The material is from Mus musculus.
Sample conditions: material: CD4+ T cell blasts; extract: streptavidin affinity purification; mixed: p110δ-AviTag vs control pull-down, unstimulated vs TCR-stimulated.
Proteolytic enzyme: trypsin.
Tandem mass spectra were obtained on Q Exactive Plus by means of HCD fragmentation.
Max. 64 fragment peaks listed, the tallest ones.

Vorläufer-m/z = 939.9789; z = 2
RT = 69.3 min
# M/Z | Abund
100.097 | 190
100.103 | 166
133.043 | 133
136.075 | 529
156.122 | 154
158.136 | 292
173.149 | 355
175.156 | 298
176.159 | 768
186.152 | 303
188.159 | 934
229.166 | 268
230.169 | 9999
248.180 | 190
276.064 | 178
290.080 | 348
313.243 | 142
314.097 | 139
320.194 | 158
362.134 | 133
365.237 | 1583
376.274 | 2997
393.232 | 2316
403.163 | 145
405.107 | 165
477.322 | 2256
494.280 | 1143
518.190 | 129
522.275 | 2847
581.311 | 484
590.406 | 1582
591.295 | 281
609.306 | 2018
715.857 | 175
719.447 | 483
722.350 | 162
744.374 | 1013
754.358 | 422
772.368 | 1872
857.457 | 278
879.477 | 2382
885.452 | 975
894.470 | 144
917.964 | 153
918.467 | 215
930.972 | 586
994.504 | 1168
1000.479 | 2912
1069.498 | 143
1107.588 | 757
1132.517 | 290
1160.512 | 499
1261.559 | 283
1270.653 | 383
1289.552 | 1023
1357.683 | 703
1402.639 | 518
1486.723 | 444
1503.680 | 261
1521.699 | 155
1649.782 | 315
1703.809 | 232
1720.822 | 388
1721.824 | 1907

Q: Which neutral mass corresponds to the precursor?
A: 1877.943 Da, calculated as (m/z − 1.00728) × 2.

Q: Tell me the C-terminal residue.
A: Lysine (K)

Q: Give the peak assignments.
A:
immonium C(cam) 133.04
immonium Y 136.08
tag ion 230.17
DC[+57.0215] internal 276.06
C[+57.0215]E internal 290.08
a1 365.24
y1 376.27
b1 393.23
C[+57.0215]EL internal 403.16
DC[+57.0215]E internal 405.11
y2 477.32
a2 494.28
LDC[+57.0215]E internal 518.19
b2 522.28
a3 581.31
y3 590.41
b3-18 591.30
b3 609.31
y4 719.45
a4 744.37
b4-18 754.36
b4 772.37
a5 857.46
y5 879.48
b5 885.45
prec-18^2+ 930.97
y6 994.50
b6 1000.48
y7 1107.59
a7 1132.52
b7 1160.51
a8 1261.56
y8 1270.65
b8 1289.55
y9 1357.68
b9 1402.64
y10 1486.72
b10 1503.68

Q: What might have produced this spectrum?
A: [+229.1629]-YESYLDC[+57.0215]ELTK[+229.1629]
Reliability: firm, 99%

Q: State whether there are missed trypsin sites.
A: No missed sites.